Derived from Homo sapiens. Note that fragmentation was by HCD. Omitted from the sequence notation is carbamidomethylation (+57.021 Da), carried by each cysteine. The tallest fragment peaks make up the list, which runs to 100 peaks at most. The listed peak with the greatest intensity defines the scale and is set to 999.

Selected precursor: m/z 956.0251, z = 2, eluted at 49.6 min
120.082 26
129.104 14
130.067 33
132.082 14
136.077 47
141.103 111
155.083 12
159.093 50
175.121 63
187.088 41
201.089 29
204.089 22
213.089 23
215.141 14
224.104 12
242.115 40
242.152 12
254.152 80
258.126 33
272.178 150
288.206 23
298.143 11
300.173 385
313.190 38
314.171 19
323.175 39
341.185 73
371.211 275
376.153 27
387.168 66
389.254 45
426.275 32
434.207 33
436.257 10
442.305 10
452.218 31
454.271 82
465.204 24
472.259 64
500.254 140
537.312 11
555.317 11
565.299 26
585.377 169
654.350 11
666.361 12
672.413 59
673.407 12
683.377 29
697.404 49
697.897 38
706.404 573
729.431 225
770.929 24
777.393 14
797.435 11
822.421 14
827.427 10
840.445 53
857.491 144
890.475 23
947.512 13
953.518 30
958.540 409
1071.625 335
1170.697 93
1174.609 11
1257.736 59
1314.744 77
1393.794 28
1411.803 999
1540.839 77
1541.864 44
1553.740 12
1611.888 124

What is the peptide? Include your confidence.
LWAEPGSVITQGSPVTLR (near certain)

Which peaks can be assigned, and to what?
internal-PG	155.083
imm. W	159.093
y1	175.121
internal-AE	201.089
internal-IT	215.141
internal-PGS-H2O	224.104
internal-PGS	242.115
internal-WA	258.126
a2	272.178
y2	288.206
internal-AEP	298.143
b2	300.173
internal-PGSV	341.185
b3	371.211
internal-WAE	387.168
y3	389.254
internal-PGSVI	454.271
a4	472.259
b4	500.254
internal-PGSVIT	555.317
y5	585.377
y6	672.413
y14-H2O++	697.404
y14-NH3++	697.897
y14++	706.404
y7	729.431
y15++	770.929
y16-H2O++	797.435
b8-H2O	822.421
y8	857.491
y17-H2O++	890.475
precursor-NH3++	947.512
b9	953.518
y9	958.540
y10	1071.625
y11	1170.697
y12	1257.736
y13	1314.744
y14-H2O	1393.794
y14	1411.803
y15	1540.839
y16	1611.888

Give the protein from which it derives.
Leukocyte immunoglobulin-like receptor subfamily A member 3 (LILRA3, Q8N6C8), residues 31 to 48 (other genes whose proteins hold it: 1).

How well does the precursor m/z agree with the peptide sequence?
The error is +5.0 ppm, given a calculated m/z of 956.0204.

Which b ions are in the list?
b2, b3, b4 and b9.

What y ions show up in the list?
y1, y2, y3, y5, y6, y7, y8, y9, y10, y11, y12, y13, y14, y15 and y16.